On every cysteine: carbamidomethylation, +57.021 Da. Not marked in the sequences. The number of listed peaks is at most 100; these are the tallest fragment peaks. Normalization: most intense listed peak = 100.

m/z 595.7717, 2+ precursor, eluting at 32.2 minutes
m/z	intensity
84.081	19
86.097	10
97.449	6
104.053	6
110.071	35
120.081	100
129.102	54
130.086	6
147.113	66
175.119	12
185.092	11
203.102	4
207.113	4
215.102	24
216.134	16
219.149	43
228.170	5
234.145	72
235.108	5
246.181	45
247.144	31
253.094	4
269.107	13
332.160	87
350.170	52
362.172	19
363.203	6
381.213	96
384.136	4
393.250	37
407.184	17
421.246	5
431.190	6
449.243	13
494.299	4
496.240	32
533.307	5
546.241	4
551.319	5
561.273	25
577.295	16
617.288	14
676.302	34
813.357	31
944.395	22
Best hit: VFMHDNSQGR [0.99]
Modified residues: none
Elemental formula: C49H75N17O16S
Theoretical neutral mass: 1189.5298 Da
Precursor error: -0.8 ppm
Share of listed intensity explained: 32%
Bond coverage: 6 of 9
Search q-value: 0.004
Protein: Serine/threonine-protein kinase mTOR (Mtor, Q9JLN9)
Residues: 1081-1090
Protein's organism: Mus musculus
Observed mass: 1189.529 Da
Fragment matches: y1 (175.119), y5 (561.273), y6 (676.302), y7 (813.357), y7^2 (407.184), y8 (944.395), y9^2 (546.241), b2 (247.144), a2 (219.149), internal MHD (384.136), immonium M (104.053), immonium H (110.071), immonium F (120.081)

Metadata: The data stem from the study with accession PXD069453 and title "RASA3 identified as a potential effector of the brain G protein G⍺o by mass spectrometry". This one is from Mus musculus. Protease for the digest: trypsin. Note that the instrument was Q Exactive Plus.